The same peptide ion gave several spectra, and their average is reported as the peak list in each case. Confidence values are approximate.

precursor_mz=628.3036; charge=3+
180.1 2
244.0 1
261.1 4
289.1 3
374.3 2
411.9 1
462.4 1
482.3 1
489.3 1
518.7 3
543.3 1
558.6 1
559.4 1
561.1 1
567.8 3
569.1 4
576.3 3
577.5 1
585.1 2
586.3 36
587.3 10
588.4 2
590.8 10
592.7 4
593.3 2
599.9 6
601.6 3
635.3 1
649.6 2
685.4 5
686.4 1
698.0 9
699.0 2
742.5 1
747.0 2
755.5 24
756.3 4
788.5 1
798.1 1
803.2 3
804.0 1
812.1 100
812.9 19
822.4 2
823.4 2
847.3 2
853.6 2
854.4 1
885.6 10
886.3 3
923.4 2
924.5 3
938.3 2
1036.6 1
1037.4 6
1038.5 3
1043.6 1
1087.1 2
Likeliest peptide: IM[Oxidation]LDNEDITHVPAENR, 99%
Modified residues: oxidation on M2; Molecular formula: C78H127N23O29S; Intensity explained: 68%; Backbone bonds with an ion: 8 of 15
Fragment ions:
812.1: y14(2+)
586.3: y5
755.5: y13(2+)
885.6: y15(2+)
590.8: y15(3+) or b10-H2O(2+)
587.3: y5 13C
698.0: y12(2+) or b12(2+)
599.9: b10(2+)
685.4: y6
261.1: b2
289.1: y2
576.3: y10(2+)
518.7: y9(2+)
686.4: y6 13C

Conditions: The sample was sourced from Escherichia coli. For these spectra the fragmentation method was CID. Fragments were measured at unit resolution, so match them within 0.5 m/z.